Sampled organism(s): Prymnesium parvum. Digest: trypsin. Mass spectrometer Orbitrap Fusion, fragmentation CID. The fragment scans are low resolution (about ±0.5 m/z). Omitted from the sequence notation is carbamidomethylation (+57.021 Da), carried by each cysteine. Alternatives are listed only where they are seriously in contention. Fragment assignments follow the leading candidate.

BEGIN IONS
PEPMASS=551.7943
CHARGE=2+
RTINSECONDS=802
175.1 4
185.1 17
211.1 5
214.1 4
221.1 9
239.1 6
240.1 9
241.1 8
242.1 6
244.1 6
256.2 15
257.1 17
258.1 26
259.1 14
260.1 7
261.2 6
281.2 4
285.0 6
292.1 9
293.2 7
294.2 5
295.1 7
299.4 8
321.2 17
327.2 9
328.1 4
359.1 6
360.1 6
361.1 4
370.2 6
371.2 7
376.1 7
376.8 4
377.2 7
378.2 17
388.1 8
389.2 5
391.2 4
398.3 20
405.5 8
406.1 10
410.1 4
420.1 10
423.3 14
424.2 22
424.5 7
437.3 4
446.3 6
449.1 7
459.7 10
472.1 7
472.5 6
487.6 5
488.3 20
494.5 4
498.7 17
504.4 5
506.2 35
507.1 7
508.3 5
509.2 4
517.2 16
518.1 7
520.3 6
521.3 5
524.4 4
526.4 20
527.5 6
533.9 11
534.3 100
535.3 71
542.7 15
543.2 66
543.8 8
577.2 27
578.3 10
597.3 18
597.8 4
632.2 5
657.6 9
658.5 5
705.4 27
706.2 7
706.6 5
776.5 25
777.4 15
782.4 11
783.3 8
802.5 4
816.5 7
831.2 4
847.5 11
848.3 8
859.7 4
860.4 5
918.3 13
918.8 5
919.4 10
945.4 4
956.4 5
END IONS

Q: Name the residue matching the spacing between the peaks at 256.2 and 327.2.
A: The gap amounts to 71.0; the matching residue is alanine (A) at residue mass 71.0.

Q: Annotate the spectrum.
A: b2 at 185.1, b3 at 256.2, y3 at 321.2, b4 at 327.2, a5 at 370.2, b5 at 398.3, y9^2 at 424.2, y10^2 at 459.7, y5-18 at 488.3, y5 at 506.2, y5 M+1 at 507.1, b6 at 526.4, b6 M+1 at 527.5, precursor-18^2 at 543.2, y6 at 577.2, y6 M+1 at 578.3, b7 at 597.3, y7 at 705.4, y7 M+1 at 706.2, y8 at 776.5, y8 M+1 at 777.4, b9 at 782.4, y9 at 847.5, y10 at 918.3

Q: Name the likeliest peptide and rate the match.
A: ALAAAQAGQSSK
Match confidence: firm
Close rivals: none in contention

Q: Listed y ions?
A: y3, y5, y6, y7, y8, y9 and y10.

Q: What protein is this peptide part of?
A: Glutathione transferase (AB1Y20_018344, A0AB34JRE9), residues 242 to 253.

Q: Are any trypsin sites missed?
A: Zero missed sites.

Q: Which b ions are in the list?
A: b2, b3, b4, b5, b6, b7 and b9.